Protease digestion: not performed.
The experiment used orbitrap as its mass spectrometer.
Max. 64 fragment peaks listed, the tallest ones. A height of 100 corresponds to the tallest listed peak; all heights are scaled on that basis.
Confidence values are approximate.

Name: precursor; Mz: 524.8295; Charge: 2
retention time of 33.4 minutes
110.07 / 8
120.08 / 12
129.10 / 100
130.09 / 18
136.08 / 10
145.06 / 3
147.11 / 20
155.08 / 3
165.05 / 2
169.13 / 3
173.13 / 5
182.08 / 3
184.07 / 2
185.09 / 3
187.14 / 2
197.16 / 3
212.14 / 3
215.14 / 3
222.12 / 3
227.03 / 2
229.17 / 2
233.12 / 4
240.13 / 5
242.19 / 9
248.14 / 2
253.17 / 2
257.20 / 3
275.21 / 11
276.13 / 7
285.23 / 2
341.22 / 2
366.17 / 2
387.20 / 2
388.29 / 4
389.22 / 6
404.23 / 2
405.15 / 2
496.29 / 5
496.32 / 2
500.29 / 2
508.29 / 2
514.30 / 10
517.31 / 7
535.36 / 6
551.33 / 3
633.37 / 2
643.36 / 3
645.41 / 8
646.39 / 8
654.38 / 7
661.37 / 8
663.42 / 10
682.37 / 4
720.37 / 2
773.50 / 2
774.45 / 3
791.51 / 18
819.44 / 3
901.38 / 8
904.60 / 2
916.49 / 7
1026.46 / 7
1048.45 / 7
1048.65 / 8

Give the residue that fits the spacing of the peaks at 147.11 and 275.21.
The residue mass of lysine (K) is 128.09, which matches the gap of 128.10.

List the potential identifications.
GSLKQFLKK
Estimated confidence: very strong, 99%
Alternatives: n/a

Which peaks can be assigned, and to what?
147.11 (y(1) +K), 275.21 (y(2) +K), 388.29 (y(3) +L), 535.36 (y(4) +F), 663.42 (y(5) +Q), 791.51 (y(6) +K), 904.60 (y(7) +L), 496.32 (y(8)²⁺ +S), 145.06 (b(2) +GS), 514.30 (b(5) +LKQ), 661.37 (b(6) +F), 774.45 (b(7) +L), 129.10 (y(1)-H2O), 130.09 (y(1)-NH3), 257.20 (y(2)-H2O), 646.39 (y(5)-NH3), 240.13 (b(3)-H2O), 496.29 (b(5)-H2O), 643.36 (b(6)-H2O), 633.37 (a(6)), 1048.65 (parent), 389.22 (internal QFL), 404.23 (internal KQF), 517.31 (internal LKQF), 120.08 (Imm-F)
Likely interfering peptide: MPTRPVPSY (2+, m/z 524.27): 182.08 (y(1)), 366.17 (y(3)), 682.37 (b(6)), 819.44 (y(7)), 916.49 (y(8))